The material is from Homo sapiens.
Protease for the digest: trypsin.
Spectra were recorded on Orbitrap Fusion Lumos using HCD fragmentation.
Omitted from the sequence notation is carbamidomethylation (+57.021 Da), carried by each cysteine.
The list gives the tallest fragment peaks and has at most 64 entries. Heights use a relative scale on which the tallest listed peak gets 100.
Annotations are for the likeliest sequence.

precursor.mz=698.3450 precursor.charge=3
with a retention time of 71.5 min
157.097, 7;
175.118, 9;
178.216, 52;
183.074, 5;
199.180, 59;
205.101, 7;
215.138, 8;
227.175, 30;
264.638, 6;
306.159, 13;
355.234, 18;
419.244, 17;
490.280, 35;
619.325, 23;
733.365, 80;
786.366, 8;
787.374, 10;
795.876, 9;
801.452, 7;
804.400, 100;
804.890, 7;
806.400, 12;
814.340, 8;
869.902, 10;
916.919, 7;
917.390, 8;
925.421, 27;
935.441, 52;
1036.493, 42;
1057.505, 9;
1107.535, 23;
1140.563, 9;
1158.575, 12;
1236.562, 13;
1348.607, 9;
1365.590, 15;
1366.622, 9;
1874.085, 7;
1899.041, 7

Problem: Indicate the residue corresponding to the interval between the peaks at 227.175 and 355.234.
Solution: Observed 128.059, residue mass 128.059, matched to glutamine (Q).

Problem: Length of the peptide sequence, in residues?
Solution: The peptide is 17 residues long.

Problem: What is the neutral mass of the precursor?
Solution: 2092.013 Da, found by subtracting 1.00728 from the m/z and multiplying the difference by 3.

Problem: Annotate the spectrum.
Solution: y1 +R 175.118, y2 +M 306.159, y3 +L 419.244, y4 +A 490.280, y5 +E 619.325, y6 +N 733.365, y7 +A 804.400, y8 +M 935.441, y9 +T 1036.493, y10 +A 1107.535, y11 +E 1236.562, y14 2+ +MK(+114.04)E 869.902, b2 +LL 227.175, b3 +Q 355.234, b9 1158.575, y7-NH3 787.374, y12-NH3 1348.607, y13-NH3 2+ 795.876, y15-NH3 2+ 925.421, b9-H2O 1140.563, a2 199.180

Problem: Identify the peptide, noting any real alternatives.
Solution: {"LLQMK(+114.04)EEATMANEALMR": "very high"}

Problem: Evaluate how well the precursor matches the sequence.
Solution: Theory gives m/z 698.3444; the error is then +0.8 ppm.

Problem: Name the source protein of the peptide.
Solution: Merlin (NF2, P35240), residues 360 to 376.

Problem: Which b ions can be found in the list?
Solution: b2, b3 and b9.